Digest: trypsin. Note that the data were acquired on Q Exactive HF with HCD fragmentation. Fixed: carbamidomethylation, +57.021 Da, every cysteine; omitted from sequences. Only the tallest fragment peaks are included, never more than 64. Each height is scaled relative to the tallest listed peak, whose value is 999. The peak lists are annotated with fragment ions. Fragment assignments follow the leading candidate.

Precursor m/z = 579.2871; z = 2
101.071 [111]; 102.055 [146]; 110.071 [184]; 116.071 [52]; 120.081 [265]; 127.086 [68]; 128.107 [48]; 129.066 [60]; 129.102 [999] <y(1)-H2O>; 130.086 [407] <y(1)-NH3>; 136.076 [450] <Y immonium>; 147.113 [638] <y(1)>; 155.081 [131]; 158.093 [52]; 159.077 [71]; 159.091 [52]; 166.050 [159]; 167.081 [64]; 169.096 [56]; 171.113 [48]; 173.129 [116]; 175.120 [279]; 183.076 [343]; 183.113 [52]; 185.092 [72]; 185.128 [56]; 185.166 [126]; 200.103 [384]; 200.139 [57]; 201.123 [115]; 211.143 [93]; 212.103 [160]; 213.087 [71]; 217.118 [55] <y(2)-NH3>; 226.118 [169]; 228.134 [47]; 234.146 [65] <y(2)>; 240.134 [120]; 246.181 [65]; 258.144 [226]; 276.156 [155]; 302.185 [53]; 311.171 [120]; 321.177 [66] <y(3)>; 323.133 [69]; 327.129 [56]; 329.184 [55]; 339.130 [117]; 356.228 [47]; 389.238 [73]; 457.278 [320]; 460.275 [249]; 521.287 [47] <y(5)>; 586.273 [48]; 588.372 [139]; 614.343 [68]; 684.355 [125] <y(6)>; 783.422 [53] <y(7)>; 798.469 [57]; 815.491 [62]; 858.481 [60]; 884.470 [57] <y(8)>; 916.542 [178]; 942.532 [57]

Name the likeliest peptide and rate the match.
DGTTVYSLSSK 0.99

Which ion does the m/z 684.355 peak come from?
At m/z 684.355 the ion is y(6), which denotes the last 6 residues (YSLSSK), charge 1+.

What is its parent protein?
Uncharacterized protein (PHATRDRAFT_19901, B7FXQ3), residues 876 to 886.